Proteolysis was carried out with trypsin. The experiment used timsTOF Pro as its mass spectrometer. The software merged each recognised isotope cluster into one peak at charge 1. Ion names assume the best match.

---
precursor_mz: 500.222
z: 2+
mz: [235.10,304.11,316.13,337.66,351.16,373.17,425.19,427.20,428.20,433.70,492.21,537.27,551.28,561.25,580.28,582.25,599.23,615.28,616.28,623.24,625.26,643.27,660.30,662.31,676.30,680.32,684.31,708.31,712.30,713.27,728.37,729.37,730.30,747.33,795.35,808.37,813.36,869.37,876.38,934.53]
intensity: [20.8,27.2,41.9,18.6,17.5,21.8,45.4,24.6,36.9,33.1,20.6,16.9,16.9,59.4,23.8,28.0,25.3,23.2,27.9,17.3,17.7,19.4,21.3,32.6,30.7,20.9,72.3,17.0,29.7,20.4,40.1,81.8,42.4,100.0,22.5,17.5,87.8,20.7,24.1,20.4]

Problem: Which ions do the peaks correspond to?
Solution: 684.31 = y6, 813.36 = y7, 316.13 = b2, 660.30 = b5, 747.33 = b6, 235.10 = y2-H2O, 795.35 = y7-H2O, 427.20 = b3-NH3, 643.27 = b5-NH3, 730.30 = b6-NH3, 876.38 = b7-H2O, 304.11 = internal-TDS

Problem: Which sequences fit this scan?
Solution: WEKTDSFS (0.98)

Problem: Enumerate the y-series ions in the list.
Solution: y6 and y7.